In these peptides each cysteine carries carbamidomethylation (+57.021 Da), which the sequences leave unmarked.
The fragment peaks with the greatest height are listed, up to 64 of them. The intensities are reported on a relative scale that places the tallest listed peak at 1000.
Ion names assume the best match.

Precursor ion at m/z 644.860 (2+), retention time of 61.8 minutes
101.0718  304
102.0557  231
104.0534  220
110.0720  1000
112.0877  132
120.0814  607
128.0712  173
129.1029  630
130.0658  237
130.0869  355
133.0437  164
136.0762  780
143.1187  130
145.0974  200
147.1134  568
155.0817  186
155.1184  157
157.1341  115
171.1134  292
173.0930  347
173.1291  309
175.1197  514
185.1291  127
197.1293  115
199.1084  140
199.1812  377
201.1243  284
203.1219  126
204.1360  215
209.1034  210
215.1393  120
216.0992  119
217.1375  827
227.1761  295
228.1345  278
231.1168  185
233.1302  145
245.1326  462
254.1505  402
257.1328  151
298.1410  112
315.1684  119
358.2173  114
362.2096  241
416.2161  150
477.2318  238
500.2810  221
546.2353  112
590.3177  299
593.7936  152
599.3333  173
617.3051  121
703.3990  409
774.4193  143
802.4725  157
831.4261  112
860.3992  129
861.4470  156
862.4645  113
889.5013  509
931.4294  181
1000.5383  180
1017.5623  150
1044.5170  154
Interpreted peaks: y_1+ (147.1134), y_2+ (204.1360), y_4+ (362.2096), y_5+ (477.2318), y_6+ (590.3177), y_7+ (703.3990), y_8+ (802.4725), y_9+ (889.5013), y_10+ (1017.5623), b_2+ (173.0930), y_1-H2O+ (129.1029), y_1-NH3+ (130.0869), y_10-NH3+ (1000.5383), y_10-H2O++ (500.2810), b_2-H2O+ (155.0817), b_3-H2O+ (254.1505), a_2+ (145.0974), internal SAG (216.0992), internal VQS (315.1684), internal TVQS (416.2161), imm Q (101.0718)
Proposed sequence: ATVQSVLLDSAGK, secure
Mods: none
Chemical formula: C55H97N15O20
Monoisotopic mass: 1287.7034 Da
Backbone bonds with an ion: 10 of 12
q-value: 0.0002
Organism: Homo sapiens
Precursor neutral mass: 1287.705 Da
Order not fixed by the main ion series: A1-T2, S10-A11

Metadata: Taxon: Homo sapiens. The sample: time: 7 h; method: label-free. Digestion of the proteins employed trypsin. Method used for fragmentation: HCD.